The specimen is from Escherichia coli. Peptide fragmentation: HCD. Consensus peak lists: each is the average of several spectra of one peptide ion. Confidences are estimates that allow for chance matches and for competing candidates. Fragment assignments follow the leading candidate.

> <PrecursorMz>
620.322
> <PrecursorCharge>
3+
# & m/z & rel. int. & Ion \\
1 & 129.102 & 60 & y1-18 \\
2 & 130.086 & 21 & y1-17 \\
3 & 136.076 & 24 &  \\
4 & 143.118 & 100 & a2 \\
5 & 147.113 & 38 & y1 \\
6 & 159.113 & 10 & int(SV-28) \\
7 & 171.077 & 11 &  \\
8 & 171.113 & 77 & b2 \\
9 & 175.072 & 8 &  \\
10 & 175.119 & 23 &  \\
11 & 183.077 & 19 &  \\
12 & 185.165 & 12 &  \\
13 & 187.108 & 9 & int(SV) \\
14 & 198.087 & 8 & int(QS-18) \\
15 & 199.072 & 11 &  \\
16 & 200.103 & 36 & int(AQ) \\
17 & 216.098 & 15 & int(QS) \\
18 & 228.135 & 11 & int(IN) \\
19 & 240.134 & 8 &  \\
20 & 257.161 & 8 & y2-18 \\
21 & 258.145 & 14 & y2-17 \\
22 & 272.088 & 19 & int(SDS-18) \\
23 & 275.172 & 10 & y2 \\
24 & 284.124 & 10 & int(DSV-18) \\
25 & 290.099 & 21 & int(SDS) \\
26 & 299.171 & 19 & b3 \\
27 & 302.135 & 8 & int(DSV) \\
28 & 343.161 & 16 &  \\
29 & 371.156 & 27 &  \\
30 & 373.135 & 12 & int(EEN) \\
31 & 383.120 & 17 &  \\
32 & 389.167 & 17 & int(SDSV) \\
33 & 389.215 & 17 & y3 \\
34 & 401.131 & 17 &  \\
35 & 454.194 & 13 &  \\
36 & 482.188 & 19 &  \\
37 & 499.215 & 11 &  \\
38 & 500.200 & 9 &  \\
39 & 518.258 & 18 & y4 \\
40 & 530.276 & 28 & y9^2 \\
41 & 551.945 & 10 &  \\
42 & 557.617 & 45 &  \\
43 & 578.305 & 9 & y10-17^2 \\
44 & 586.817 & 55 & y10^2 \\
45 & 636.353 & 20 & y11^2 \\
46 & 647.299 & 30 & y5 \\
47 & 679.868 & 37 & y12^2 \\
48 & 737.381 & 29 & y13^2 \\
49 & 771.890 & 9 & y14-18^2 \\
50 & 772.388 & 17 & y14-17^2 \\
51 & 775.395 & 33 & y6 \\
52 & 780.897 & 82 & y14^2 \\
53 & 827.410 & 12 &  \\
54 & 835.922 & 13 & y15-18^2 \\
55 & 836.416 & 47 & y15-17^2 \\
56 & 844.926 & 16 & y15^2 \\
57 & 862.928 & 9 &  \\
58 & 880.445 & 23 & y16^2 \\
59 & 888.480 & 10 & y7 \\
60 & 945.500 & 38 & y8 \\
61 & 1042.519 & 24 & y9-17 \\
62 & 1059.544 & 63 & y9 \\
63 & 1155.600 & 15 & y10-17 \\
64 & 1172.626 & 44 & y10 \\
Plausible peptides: {"VAQSDSVINGLKEENQK": "almost certain, 99%"}
Formula: C77H131N23O30
Explained intensity: 79%
Protein match: Uncharacterized protein YgiM (ygiM, P0ADT8)
Protein positions: 127-143
Order not shown by the fragments: none